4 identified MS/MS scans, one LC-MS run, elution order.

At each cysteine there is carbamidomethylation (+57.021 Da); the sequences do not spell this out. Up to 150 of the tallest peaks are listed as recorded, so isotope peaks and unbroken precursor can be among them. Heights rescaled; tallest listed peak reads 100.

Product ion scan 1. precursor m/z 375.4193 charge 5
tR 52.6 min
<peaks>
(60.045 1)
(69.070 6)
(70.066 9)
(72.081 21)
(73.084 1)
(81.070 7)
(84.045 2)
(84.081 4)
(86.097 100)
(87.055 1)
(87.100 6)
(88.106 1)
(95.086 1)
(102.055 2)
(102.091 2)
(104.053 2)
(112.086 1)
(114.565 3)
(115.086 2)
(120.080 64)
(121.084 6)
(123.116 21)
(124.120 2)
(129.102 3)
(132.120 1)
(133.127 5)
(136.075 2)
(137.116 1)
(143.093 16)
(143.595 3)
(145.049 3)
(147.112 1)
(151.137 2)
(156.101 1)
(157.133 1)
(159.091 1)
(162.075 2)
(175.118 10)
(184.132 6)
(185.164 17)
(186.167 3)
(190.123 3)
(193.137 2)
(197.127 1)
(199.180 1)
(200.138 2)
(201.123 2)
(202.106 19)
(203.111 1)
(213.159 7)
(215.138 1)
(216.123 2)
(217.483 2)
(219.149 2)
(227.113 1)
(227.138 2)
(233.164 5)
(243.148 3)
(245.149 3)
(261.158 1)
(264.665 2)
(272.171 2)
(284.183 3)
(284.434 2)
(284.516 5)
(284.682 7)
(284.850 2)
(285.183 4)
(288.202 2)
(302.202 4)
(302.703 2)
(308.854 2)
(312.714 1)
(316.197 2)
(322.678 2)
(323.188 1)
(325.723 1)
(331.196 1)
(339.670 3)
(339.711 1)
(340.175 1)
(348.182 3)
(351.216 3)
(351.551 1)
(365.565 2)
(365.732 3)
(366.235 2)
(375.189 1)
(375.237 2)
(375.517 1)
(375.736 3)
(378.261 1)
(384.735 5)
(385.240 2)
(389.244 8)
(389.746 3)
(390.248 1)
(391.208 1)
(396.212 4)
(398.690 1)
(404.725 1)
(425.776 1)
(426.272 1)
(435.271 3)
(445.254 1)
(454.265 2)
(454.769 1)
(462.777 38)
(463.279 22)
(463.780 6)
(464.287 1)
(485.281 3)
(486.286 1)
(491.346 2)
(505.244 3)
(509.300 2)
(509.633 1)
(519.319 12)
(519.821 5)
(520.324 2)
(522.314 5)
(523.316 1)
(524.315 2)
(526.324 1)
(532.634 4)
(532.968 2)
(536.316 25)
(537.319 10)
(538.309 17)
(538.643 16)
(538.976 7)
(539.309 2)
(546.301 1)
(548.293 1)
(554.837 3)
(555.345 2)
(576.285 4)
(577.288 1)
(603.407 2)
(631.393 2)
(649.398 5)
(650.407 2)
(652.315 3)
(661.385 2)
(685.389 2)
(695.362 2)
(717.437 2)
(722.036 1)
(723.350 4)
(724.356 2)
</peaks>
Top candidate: IFSRFNALFVRPHIR
Conf.: confident
Monoisotopic mass: 1872.0635 Da
Share of listed intensity explained: 54%
Observed mass: 1872.060 Da
Fragment annotation:
175.12 → y1+
288.20 → y2+
522.31 → y4+
339.71 → y5++
389.24 → y6++
462.78 → y7++
308.85 → y7+++
519.32 → y8++
554.84 → y9++
685.39 → y11++
509.30 → y12+++
538.31 → y13+++
261.16 → b2+
661.39 → y5-NH3+
331.20 → y5-NH3++
454.27 → y7-NH3++
243.15 → b2-H2O+
233.16 → a2+
391.21 → internal FSR
60.05 → imm(S)
70.07 → imm(P)
72.08 → imm(V)
86.10 → imm(L/I)
87.06 → imm(N)
112.09 → imm(R-NH3)
120.08 → imm(F)
73.08 → imm(V) iso1
87.10 → imm(L/I) iso1
121.08 → imm(F) iso1
389.75 → y6++ iso1
390.25 → y6++ iso2
454.77 → y7-NH3++ iso1
463.28 → y7++ iso1
463.78 → y7++ iso2
509.63 → y12+++ iso1
519.82 → y8++ iso1
520.32 → y8++ iso2
523.32 → y4+ iso1
538.64 → y13+++ iso1
538.98 → y13+++ iso2
539.31 → y13+++ iso3

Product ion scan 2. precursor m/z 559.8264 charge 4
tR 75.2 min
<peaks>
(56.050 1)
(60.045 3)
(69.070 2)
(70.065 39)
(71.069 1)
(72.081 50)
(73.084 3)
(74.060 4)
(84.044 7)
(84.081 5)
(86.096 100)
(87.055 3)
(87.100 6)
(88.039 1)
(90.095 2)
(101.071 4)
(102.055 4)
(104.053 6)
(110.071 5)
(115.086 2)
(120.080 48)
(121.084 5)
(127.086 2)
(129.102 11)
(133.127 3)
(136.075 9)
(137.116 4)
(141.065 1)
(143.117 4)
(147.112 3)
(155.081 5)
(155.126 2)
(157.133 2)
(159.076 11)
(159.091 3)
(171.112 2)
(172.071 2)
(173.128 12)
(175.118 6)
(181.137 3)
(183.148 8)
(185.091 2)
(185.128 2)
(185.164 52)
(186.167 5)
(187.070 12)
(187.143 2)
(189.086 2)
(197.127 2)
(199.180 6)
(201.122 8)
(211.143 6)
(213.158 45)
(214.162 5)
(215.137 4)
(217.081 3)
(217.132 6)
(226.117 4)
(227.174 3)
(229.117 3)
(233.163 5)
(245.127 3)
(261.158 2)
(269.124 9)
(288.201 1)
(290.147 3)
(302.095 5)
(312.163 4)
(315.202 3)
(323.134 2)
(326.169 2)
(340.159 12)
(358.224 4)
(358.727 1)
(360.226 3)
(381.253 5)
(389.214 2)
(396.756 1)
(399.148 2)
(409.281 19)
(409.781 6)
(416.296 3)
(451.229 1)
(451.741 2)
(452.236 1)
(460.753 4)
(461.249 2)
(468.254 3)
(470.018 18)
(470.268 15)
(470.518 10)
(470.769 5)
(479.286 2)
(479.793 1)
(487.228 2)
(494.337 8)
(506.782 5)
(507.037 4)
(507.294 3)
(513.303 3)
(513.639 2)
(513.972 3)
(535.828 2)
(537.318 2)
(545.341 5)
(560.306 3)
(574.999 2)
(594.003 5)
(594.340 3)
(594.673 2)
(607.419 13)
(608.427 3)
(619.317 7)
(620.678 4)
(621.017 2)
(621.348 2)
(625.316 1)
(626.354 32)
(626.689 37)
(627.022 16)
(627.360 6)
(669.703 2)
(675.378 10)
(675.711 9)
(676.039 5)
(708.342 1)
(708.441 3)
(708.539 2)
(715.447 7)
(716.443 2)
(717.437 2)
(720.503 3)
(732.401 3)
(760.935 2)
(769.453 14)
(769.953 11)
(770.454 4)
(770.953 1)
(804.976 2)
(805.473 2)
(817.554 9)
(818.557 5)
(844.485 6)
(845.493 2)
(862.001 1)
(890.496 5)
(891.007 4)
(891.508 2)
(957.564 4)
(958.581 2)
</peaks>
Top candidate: VLFPGNAPQNKILEGLEKLR
Conf.: confident
Monoisotopic mass: 2235.2739 Da
Share of listed intensity explained: 72%
Observed mass: 2235.276 Da
Fragment annotation:
175.12 → y1+
288.20 → y2+
416.30 → y3+
545.34 → y4+
715.45 → y6+
358.22 → y6++
844.49 → y7+
957.56 → y8+
479.29 → y8++
535.83 → y9++
769.45 → y13++
513.30 → y13+++
804.98 → y14++
862.00 → y15++
575.00 → y15+++
890.50 → y16++
594.00 → y16+++
626.35 → y17+++
470.02 → y17++++
675.38 → y18+++
506.78 → y18++++
213.16 → b2+
360.23 → b3+
760.94 → y13-NH3++
185.16 → a2+
127.09 → internal PG-CO
143.12 → internal GL-CO
155.08 → internal PG
159.08 → internal EG-CO
171.11 → internal GL
172.07 → internal GN
187.07 → internal EG
199.18 → internal IL-CO
217.13 → internal FP-CO
226.12 → internal PQ
227.17 → internal IL
233.16 → internal LF-CO
245.13 → internal FP
261.16 → internal LF
269.12 → internal PGN
340.16 → internal PQN
468.25 → internal PQNK
70.07 → imm(P)
72.08 → imm(V)
84.04 → imm(E-H2O)
84.08 → imm(K-NH3)
86.10 → imm(L/I)
87.06 → imm(N)
101.07 → imm(Q)
102.06 → imm(E)
120.08 → imm(F)
71.07 → imm(P) iso1
73.08 → imm(V) iso1
87.10 → imm(L/I) iso1
121.08 → imm(F) iso1
186.17 → a2+ iso1
214.16 → b2+ iso1
358.73 → y6++ iso1
470.27 → y17++++ iso1
470.52 → y17++++ iso2
470.77 → y17++++ iso3
507.04 → y18++++ iso1
513.64 → y13+++ iso1
513.97 → y13+++ iso2
594.34 → y16+++ iso1
594.67 → y16+++ iso2
626.69 → y17+++ iso1
627.02 → y17+++ iso2
627.36 → y17+++ iso3
675.71 → y18+++ iso1
769.95 → y13++ iso1
770.45 → y13++ iso2
770.95 → y13++ iso3
805.47 → y14++ iso1
845.49 → y7+ iso1

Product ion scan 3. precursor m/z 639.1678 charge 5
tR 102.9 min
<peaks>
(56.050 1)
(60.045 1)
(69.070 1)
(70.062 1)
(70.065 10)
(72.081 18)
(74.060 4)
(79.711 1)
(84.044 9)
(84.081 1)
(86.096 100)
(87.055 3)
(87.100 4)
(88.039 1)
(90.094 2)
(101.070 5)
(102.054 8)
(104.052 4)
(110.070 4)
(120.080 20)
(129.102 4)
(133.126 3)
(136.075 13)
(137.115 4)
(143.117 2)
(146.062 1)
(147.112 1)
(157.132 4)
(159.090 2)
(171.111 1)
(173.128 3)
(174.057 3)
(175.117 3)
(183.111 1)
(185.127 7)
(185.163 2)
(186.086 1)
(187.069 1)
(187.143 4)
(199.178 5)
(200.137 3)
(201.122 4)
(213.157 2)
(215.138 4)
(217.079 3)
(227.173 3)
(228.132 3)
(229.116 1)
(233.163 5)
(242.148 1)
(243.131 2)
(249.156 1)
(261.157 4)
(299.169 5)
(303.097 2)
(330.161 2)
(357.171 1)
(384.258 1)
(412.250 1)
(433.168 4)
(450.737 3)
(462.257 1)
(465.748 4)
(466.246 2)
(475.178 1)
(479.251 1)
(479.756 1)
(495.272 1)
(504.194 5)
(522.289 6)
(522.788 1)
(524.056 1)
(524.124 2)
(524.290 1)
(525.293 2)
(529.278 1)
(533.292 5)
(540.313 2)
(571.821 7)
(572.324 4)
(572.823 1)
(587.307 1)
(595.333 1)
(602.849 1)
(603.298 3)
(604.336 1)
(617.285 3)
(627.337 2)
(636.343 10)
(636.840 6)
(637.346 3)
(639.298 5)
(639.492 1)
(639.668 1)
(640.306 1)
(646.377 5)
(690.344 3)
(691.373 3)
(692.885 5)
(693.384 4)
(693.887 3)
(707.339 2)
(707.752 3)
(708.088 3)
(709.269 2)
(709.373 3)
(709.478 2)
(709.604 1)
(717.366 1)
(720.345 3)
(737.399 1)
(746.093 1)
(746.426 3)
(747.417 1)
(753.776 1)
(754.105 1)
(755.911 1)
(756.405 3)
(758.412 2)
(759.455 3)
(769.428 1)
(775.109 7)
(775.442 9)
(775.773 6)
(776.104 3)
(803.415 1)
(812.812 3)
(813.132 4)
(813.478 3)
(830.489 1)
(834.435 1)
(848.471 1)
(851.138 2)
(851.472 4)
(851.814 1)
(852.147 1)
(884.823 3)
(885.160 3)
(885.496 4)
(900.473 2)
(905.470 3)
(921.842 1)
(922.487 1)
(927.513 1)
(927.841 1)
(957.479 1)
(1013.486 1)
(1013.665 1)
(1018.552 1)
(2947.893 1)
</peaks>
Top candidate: IANLQTDLSDGLRLIALLEVLSQKKM(ox)HR
Conf.: confident
Monoisotopic mass: 3190.7860 Da
Share of listed intensity explained: 64%
Observed mass: 3190.803 Da
Fragment annotation:
175.12 → y1+
587.31 → y4+
465.75 → y7++
522.29 → y8++
571.82 → y9++
636.34 → y10++
692.89 → y11++
462.26 → y11+++
707.75 → y18+++
746.09 → y19+++
775.11 → y20+++
812.81 → y21+++
851.14 → y22+++
884.82 → y23+++
927.51 → y24+++
185.13 → b2+
299.17 → b3+
412.25 → b4+
540.31 → b5+
755.91 → b14++
627.34 → y10-H2O++
157.13 → a2+
384.26 → a4+
143.12 → internal GL-CO
171.11 → internal GL
173.13 → internal LS-CO
183.11 → internal LS-H2O
185.16 → internal VL-CO
186.09 → internal AN
199.18 → internal LI-CO
200.14 → internal NL-CO
201.12 → internal LS
213.16 → internal VL
215.14 → internal LE-CO
217.08 → internal TD
227.17 → internal LI
228.13 → internal NL
229.12 → internal DL
242.15 → internal LQ
243.13 → internal LE
330.16 → internal TDL
60.05 → imm(S)
72.08 → imm(V)
74.06 → imm(T)
84.04 → imm(E-H2O)
84.08 → imm(K-NH3)
86.10 → imm(L/I)
87.06 → imm(N)
88.04 → imm(D)
101.07 → imm(Q)
102.05 → imm(E)
104.05 → imm(M)
110.07 → imm(H)
87.10 → imm(L/I) iso1
466.25 → y7++ iso1
522.79 → y8++ iso1
572.32 → y9++ iso1
572.82 → y9++ iso2
636.84 → y10++ iso1
637.35 → y10++ iso2
693.38 → y11++ iso1
693.89 → y11++ iso2
708.09 → y18+++ iso1
775.44 → y20+++ iso1
775.77 → y20+++ iso2
776.10 → y20+++ iso3
851.47 → y22+++ iso1
851.81 → y22+++ iso2
852.15 → y22+++ iso3
885.16 → y23+++ iso1
885.50 → y23+++ iso2
927.84 → y24+++ iso1

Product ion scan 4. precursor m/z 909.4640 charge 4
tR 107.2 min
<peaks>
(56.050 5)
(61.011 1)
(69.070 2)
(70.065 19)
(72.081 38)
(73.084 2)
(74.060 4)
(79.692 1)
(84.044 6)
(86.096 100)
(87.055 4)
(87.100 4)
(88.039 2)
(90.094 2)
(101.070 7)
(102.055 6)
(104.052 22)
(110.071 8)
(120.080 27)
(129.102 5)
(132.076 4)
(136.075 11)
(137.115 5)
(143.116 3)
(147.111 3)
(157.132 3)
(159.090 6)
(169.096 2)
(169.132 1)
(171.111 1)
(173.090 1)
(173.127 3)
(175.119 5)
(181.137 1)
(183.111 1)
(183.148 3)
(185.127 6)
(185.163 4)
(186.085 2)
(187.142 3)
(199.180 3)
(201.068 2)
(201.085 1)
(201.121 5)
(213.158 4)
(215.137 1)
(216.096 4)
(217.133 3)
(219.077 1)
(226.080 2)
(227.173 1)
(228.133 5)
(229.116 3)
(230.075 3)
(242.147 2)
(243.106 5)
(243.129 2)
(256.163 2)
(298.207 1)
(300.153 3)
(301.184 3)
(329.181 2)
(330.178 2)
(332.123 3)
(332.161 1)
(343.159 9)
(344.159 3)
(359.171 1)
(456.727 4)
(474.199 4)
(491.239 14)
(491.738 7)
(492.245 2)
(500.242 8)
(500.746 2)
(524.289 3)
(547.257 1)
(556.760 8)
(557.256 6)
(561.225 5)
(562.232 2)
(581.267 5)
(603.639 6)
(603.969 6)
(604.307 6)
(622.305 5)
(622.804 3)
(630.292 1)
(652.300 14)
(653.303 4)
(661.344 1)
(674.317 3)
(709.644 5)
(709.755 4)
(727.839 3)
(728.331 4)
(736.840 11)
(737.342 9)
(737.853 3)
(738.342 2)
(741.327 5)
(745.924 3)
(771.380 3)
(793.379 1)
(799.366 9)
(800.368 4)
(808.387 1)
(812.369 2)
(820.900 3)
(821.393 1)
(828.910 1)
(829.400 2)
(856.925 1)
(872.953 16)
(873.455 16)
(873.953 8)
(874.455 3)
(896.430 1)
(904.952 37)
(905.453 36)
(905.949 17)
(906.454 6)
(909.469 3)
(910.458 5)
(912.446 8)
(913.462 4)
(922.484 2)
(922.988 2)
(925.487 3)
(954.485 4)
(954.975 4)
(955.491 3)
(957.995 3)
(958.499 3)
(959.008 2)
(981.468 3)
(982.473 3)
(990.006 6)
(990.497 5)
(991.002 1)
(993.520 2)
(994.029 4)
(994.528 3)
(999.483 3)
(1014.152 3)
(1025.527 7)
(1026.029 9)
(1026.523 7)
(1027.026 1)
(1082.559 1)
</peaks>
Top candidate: HSQDLAFLSMLNDIAAVPATAM(ox)PFRGYAVLGGER
Conf.: fairly confident
Monoisotopic mass: 3633.8072 Da
Share of listed intensity explained: 81%
Observed mass: 3633.827 Da
Fragment annotation:
175.12 → y1+
661.34 → y12++
820.90 → y15++
904.95 → y17++
603.64 → y17+++
954.49 → y18++
990.01 → y19++
1025.53 → y20++
581.27 → b5+
652.30 → b6+
799.37 → b7+
912.45 → b8+
456.73 → b8++
999.48 → b9+
500.24 → b9++
622.31 → b11++
736.84 → b13++
793.38 → b14++
828.91 → b15++
872.95 → y17-CH4SO++
896.43 → y17-NH3++
922.48 → y18-CH4SO++
993.52 → y20-CH4SO++
226.08 → b4-NH3++
981.47 → b9-H2O+
491.24 → b9-H2O++
556.76 → b10-H2O++
727.84 → b13-H2O++
728.33 → b13-NH3++
143.12 → internal AV-CO
157.13 → internal LA-CO
169.10 → internal PA
171.11 → internal AV
173.09 → internal AT
173.13 → internal LS-CO
183.11 → internal LS-H2O
185.13 → internal LA
185.16 → internal VL-CO
201.07 → internal SM-H2O
201.12 → internal LS
213.16 → internal VL
216.10 → internal SQ
219.08 → internal SM
228.13 → internal LN
229.12 → internal DL
230.08 → internal ND
242.15 → internal AAV
256.16 → internal IAA
300.15 → internal DLA
332.16 → internal LSM
343.16 → internal LND
359.17 → internal MLN
474.20 → internal MLND
70.07 → imm(P)
72.08 → imm(V)
74.06 → imm(T)
84.04 → imm(E-H2O)
86.10 → imm(L/I)
87.06 → imm(N)
88.04 → imm(D)
101.07 → imm(Q)
102.06 → imm(E)
104.05 → imm(M)
110.07 → imm(H)
120.08 → imm(F)
136.08 → imm(Y)
73.08 → imm(V) iso1
87.10 → imm(L/I) iso1
344.16 → internal LND iso1
491.74 → b9-H2O++ iso1
500.75 → b9++ iso1
557.26 → b10-H2O++ iso1
603.97 → y17+++ iso1
604.31 → y17+++ iso2
622.80 → b11++ iso1
653.30 → b6+ iso1
737.34 → b13++ iso1
800.37 → b7+ iso1
873.46 → y17-CH4SO++ iso1
873.95 → y17-CH4SO++ iso2
874.46 → y17-CH4SO++ iso3
905.45 → y17++ iso1
905.95 → y17++ iso2
906.45 → y17++ iso3
922.99 → y18-CH4SO++ iso1
982.47 → b9-H2O+ iso1
994.03 → y20-CH4SO++ iso1
994.53 → y20-CH4SO++ iso2
1026.03 → y20++ iso1
1026.52 → y20++ iso2
1027.03 → y20++ iso3

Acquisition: Material from Homo sapiens was analysed. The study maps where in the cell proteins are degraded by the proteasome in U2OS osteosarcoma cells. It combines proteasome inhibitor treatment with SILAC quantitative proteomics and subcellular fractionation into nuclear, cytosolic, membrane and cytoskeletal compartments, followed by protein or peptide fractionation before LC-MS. Sample conditions: strain: U2OS; material: cells; method: SILAC labelling, Q Exactive. Proteolysis: trypsin. The data were collected using HCD fragmentation.